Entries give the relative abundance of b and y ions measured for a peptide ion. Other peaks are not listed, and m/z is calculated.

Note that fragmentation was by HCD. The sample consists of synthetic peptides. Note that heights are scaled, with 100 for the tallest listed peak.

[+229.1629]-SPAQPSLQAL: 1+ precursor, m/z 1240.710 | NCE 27
317.202 13 b1
331.198 1 y3
485.292 11 b3
613.351 100 b4
628.366 26 y6
710.403 3 b5
756.425 4 y7
797.435 12 b6
910.520 25 b7
924.515 39 y9
1038.578 32 b8
1109.615 27 b9

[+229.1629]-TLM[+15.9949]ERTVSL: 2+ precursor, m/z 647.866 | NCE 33
132.102 11 y1
219.134 100 y2
318.202 4 y3
331.218 87 b1
438.744 59 b5++
444.302 39 b2
489.268 39 b6++
538.802 53 b7++
575.351 72 y5
582.318 81 b8++
704.394 20 y6
720.380 32 b4
851.429 15 y7
964.513 26 y8
1076.597 47 b7

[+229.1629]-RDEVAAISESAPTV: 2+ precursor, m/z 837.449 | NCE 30
219.134 15 y2
316.187 100 y3
386.271 2 b1
387.224 8 y4
492.787 9 b7++
501.298 7 b2
536.303 6 b8++
600.825 22 b9++
630.341 7 b3
644.341 35 b10++
679.859 33 b11++
690.330 2 y7
728.386 4 b12++
729.409 5 b4
778.910 9 b13++
800.446 4 b5
871.484 6 b6
984.568 9 b7
1071.600 2 b8
1200.642 5 b9
1287.674 6 b10
1358.711 27 b11

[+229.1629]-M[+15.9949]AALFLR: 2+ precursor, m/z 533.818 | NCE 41
175.119 100 y1
288.203 9 y2
377.206 4 b1
435.271 6 y3
448.243 5 b2
519.280 15 b3
548.355 8 y4
619.393 21 y5
632.364 17 b4
690.430 61 y6
779.432 6 b5

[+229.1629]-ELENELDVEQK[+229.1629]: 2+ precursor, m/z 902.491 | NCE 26
359.213 56 b1
376.276 42 y1
472.297 33 b2
504.334 59 y2
601.339 50 b3
633.377 40 y3
715.382 17 b4
732.445 97 y4
844.425 44 b5
847.472 33 y5
957.509 27 b6
960.556 33 y6
1072.536 100 b7
1089.599 10 y7
1171.604 30 b8
1203.642 36 y8
1300.647 34 b9
1332.684 23 y9
1428.706 16 b10
1445.769 27 y10

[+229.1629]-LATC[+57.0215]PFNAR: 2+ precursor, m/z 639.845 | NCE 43
175.119 97 y1
246.156 20 y2
343.254 77 b1
360.199 4 y3
414.291 62 b2
515.339 56 b3
604.320 37 y5
675.370 100 b4
764.351 19 y6
865.398 21 y7
919.491 11 b6
936.436 45 y8
1033.534 5 b7

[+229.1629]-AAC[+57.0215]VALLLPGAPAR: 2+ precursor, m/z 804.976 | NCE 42
175.119 58 y1
246.156 4 y2
301.207 82 b1
343.209 33 y3
372.244 52 b2
414.246 12 y4
471.267 6 y5
532.275 79 b3
568.320 67 y6
631.344 51 b4
681.404 17 y7
702.381 100 b5
794.488 14 y8
815.465 73 b6
907.572 12 y9
928.549 31 b7
978.609 22 y10
1041.633 8 b8
1077.678 8 y11
1237.708 10 y12
1308.746 14 y13

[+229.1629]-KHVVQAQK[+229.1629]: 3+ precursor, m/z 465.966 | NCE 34
248.166 100 b2++
297.700 79 b3++
347.234 22 b4++
376.276 20 y1
411.263 15 b5++
446.782 7 b6++
495.324 41 b2
504.334 25 y2
575.371 39 y3
594.393 11 b3
693.461 6 b4
703.430 33 y4
802.498 21 y5

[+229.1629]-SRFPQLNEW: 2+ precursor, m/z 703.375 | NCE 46
205.097 56 y1
317.202 39 b1
359.216 39 b4++
423.245 100 b5++
473.303 72 b2
479.787 17 b6++
536.809 28 b7++
620.372 11 b3
717.424 72 b4
786.378 6 y6
845.483 72 b5
958.567 6 b6
1072.610 11 b7

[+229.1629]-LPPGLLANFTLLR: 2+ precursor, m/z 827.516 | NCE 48
175.119 99 y1
288.203 16 y2
343.254 100 b1
401.287 15 y3
440.307 10 b2
502.335 12 y4
594.381 19 b4
649.403 13 y5
707.465 32 b5
763.446 15 y6
820.549 4 b6
834.483 28 y7
891.586 3 b7
947.567 11 y8
1060.651 6 y9
1117.673 14 y10
1214.726 13 y11
1311.778 15 y12

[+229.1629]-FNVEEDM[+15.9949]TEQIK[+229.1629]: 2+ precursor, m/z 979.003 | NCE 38
376.276 100 y1
377.239 50 b1
489.360 37 y2
491.282 67 b2
590.350 33 b3
617.418 30 y3
719.393 38 b4
746.461 35 y4
847.509 13 y5
848.435 17 b5
963.462 45 b6
994.544 2 y6
1110.497 1 b7
1238.614 1 y8
1340.588 2 b9

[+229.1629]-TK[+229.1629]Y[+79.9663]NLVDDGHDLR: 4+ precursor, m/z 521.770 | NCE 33
175.119 13 y1
270.648 19 y4++
288.203 53 y2
299.159 48 y5++
344.742 12 b2++
356.672 45 y6++
403.230 24 y3
414.186 17 y7++
463.720 6 y8++
466.256 6 b3++
523.278 99 b4++
540.289 7 y4
561.283 4 b10+++
579.820 100 b5++
597.310 21 y5
599.626 30 b11+++
629.354 23 b6++
686.868 34 b7++
712.337 16 y6
744.381 25 b8++
772.892 18 b9++
827.364 46 y7
926.433 5 y8

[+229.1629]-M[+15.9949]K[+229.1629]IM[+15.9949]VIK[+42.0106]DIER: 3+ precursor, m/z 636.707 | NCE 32
175.119 72 y1
304.162 4 y2
367.735 6 b2++
377.206 4 b1
417.246 100 y3
424.277 11 b3++
497.795 6 b4++
532.273 8 y4
547.329 10 b5++
603.871 11 b6++
688.924 4 b7++
702.378 12 y5
734.464 13 b2
746.438 16 b8++
766.458 13 y10++
802.980 3 b9++
815.462 11 y6
867.501 2 b10++
914.531 8 y7
1061.566 2 y8